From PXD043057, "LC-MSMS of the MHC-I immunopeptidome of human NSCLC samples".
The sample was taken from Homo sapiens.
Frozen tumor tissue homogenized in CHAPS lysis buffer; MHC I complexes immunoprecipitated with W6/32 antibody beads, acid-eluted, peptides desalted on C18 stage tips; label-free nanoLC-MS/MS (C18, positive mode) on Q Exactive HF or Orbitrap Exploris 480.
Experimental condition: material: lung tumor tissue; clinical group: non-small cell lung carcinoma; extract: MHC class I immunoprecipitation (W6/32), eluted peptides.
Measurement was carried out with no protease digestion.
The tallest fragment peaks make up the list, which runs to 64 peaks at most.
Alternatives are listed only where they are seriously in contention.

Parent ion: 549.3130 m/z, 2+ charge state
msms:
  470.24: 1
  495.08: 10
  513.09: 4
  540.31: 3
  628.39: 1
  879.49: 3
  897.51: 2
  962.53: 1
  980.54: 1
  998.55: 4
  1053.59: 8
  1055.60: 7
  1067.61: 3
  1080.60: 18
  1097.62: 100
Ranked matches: {"SPREPRRTV": "90%"}
Modifications: none
Calculated monoisotopic mass: 1096.6101 Da
Error: +1.2 ppm
Matched intensity: 67%
Cleavages seen: 3 of 8
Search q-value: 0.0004
Source protein: Zinc finger CCCH domain-containing protein 3 (ZC3H3, Q8IXZ2)
Location: 211-219
Organism: Homo sapiens
Peak assignments:
1097.62: parent
540.31: parent-H2O++
879.49: b_7
470.24: b_4
628.39: y_5
962.53: b_8-H2O
980.54: b_8